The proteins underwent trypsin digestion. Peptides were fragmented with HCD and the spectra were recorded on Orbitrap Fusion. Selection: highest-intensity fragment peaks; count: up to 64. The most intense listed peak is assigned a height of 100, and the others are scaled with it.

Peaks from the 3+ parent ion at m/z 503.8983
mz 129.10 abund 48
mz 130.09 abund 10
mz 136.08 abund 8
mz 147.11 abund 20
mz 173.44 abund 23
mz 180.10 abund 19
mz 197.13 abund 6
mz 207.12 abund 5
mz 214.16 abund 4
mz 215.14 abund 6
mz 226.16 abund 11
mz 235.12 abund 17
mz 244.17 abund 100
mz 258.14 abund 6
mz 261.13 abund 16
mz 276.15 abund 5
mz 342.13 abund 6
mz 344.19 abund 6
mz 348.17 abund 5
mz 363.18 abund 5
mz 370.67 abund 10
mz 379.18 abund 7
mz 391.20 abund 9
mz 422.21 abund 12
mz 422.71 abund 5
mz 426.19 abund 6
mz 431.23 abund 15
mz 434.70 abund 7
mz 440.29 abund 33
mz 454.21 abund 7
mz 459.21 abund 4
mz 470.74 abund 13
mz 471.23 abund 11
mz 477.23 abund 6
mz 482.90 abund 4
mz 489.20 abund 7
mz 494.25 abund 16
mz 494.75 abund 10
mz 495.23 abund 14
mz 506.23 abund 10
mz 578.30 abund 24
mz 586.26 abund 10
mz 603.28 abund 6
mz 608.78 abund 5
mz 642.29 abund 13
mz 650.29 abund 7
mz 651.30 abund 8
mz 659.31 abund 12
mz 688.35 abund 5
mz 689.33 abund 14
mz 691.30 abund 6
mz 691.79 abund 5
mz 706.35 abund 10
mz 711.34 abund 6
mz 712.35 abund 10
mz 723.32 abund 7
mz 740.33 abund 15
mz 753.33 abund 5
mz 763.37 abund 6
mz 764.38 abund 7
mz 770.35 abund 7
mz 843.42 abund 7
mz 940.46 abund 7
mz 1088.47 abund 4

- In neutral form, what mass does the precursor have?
  1508.673 Da, from (m/z − 1.00728) × 3.

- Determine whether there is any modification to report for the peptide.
  Yes, it is modified: deamidation on N2 and oxidation on M12.

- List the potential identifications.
  KN(deam)DFPHQFSGGM(ox)K
Estimated confidence: confident

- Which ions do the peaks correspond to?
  [(129.10, "y1-H2O"), (130.09, "y1-NH3"), (147.11, "y1"), (342.13, "b3-NH3"), (363.18, "internal PHQ"), (370.67, "b6^2+"), (422.21, "y8-CH4SO^2+"), (426.19, "b7-NH3^2+"), (431.23, "y5-CH4SO"), (434.70, "b7^2+"), (454.21, "y8^2+"), (477.23, "y5-H2O"), (489.20, "b4-NH3"), (495.23, "y5"), (506.23, "b4"), (578.30, "y6-CH4SO"), (586.26, "b5-NH3"), (603.28, "b5"), (608.78, "b11^2+"), (642.29, "y6"), (659.31, "y12-CH4SO^2+"), (691.30, "y12^2+"), (712.35, "a6"), (723.32, "b6-NH3"), (740.33, "b6"), (753.33, "y7-NH3"), (770.35, "y7"), (843.42, "y8-CH4SO")]

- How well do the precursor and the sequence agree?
  Error in ppm: +0.8 (calculated m/z 503.8979).

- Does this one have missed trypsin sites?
  Missed after K1; count 1.

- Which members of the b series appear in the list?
  b4, b5, b6, b7 and b11.

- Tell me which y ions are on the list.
  y1, y5, y6, y7, y8 and y12.